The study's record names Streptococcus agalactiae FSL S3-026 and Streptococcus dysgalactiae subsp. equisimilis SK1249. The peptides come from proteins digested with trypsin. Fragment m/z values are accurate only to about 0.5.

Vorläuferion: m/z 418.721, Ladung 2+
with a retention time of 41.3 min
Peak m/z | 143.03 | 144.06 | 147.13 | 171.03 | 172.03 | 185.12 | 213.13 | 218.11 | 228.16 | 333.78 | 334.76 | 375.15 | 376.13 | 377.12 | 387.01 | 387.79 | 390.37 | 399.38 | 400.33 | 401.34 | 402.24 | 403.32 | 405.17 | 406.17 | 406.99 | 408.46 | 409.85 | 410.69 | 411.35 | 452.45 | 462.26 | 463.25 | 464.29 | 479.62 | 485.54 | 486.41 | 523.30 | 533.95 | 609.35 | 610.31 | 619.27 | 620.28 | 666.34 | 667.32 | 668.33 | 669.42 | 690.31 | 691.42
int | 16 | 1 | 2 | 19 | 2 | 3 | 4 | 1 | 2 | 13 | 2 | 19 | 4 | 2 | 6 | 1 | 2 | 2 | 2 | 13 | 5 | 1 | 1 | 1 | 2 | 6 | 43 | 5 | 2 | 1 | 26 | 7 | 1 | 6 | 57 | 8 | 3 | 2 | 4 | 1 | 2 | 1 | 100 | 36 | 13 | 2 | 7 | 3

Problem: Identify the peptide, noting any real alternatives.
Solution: GLGM[Oxidation]PFAK - secure

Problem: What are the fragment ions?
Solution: 666.34 y6 | 409.85 prec-H2O^2 | 667.32 y6+i | 462.26 y4 | 375.15 b4 | 171.03 b2 | 143.03 a2 | 333.78 y6^2 | 463.25 y4+i | 690.31 b7 | 376.13 b4+i | 609.35 y5 | 691.42 b7+i | 390.37 y7^2 | 619.27 b6 | 147.13 y1 | 228.16 b3 | 610.31 y5+i | 620.28 b6+i

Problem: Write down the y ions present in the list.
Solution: y1, y4, y5, y6 and y7.

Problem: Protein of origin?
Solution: Large ribosomal subunit protein uL5 (rplE, Q8E7S9, Streptococcus agalactiae), residues 173 to 180 (not unique: other genes encoding it, 1).